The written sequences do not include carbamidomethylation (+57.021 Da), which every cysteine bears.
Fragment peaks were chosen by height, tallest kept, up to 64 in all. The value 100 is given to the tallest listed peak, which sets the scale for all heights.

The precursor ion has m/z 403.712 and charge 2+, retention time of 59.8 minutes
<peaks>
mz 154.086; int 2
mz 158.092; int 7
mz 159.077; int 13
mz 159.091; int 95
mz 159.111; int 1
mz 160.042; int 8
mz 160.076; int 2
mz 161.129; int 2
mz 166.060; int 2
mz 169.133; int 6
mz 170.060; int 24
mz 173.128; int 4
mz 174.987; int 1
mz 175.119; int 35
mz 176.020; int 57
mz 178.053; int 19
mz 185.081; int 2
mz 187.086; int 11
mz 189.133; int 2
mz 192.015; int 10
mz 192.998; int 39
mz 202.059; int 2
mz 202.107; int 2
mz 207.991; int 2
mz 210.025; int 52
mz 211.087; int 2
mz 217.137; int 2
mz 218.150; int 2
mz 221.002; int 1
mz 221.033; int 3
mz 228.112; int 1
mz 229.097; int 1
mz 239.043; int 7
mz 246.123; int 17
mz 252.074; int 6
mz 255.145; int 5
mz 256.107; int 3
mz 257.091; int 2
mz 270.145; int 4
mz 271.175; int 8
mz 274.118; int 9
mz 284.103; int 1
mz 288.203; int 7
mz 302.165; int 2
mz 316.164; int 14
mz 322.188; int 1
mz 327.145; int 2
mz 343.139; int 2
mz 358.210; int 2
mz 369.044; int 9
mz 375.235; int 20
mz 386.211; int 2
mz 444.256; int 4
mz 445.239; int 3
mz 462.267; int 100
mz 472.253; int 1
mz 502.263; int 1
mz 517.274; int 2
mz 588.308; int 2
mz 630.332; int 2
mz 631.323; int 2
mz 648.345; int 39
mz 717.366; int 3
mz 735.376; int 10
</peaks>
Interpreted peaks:
175.119 y1 +R
288.203 y2 +L
375.235 y3 +S
462.267 y4 +S
648.345 y5 +W
735.376 y6 +S
159.077 b2 +AS
158.092 y1-NH3
271.175 y2-NH3
358.210 y3-NH3
444.256 y4-H2O
445.239 y4-NH3
630.332 y5-H2O
631.323 y5-NH3
316.164 y5-NH3++
717.366 y6-H2O
327.145 b3-H2O
246.123 int. SW-CO
256.107 int. SW-H2O
274.118 int. SW
159.091 immonium W
Best hit: ASWSSLR - 0.99
PTMs: none | Calculated monoisotopic mass: 805.4083 Da | Share of listed intensity explained: 56% | Bond coverage: 6 of 6 | Source protein: Ras-interacting protein 1 (Rasip1, Q3U0S6) | Organism: Mus musculus | Order not fixed by the main ion series: none

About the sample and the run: Material from Mus musculus was analysed. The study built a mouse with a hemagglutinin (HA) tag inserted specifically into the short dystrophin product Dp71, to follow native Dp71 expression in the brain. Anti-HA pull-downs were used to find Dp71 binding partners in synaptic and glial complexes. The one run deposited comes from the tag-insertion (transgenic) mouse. Proteins were proteolysed with trypsin. The instrument was Q Exactive, and the fragmentation method was HCD.